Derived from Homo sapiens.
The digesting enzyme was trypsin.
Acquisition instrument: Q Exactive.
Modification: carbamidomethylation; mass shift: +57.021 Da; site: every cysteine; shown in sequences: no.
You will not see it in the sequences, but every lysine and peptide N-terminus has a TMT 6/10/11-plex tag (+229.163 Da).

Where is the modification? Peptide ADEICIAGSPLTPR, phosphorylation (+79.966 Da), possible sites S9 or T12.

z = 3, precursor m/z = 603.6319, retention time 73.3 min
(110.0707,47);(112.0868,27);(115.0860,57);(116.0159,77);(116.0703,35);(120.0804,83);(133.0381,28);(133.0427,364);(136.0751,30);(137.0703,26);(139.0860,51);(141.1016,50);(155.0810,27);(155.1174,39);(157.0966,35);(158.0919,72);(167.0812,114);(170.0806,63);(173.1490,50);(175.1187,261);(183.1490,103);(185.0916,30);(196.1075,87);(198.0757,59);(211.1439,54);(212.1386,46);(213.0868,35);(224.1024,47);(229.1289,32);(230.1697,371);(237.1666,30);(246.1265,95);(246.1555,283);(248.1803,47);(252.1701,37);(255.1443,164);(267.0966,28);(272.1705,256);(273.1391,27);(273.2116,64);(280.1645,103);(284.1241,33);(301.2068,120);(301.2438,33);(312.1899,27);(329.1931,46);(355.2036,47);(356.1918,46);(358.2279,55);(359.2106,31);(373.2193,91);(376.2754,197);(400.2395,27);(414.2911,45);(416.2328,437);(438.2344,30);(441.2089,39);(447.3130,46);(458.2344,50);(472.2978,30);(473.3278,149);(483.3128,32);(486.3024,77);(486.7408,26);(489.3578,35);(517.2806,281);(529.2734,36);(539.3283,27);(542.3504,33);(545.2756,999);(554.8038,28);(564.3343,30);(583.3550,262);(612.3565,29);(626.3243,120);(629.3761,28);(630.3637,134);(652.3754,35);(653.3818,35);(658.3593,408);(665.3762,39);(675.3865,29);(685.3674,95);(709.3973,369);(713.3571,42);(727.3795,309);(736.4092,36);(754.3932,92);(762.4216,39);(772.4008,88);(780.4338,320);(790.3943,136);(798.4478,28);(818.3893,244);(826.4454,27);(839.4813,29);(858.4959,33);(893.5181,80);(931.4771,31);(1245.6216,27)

When tested against y3 at 373.2193, y4 at 486.3024 and y5 at 583.3550, the placement at S9 holds and the placement at T12 does not. Modified at S9: ADEICIAGS(ph)PLTPR.

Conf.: 99%
Peak identities: 112.0868 Imm-R-NH3, 133.0427 Imm-C(cam), 158.0919 y1-NH3, 175.1187 y1, 183.1490 int PL-CO, 211.1439 int PL, 230.1697 tag ion, 255.1443 y2-NH3, 272.1705 y2, 273.2116 a1, 301.2068 b1, 312.1899 int PLT, 356.1918 y3-NH3, 373.2193 y3, 416.2328 b2, 486.3024 y4, 517.2806 a3, 545.2756 b3, 583.3550 y5, 630.3637 a4, 652.3754 y6-H3PO4, 658.3593 b4, 709.3973 y7-H3PO4, 780.4338 y8-H3PO4, 790.3943 a5, 818.3893 b5, 893.5181 y9-H3PO4, 931.4771 b6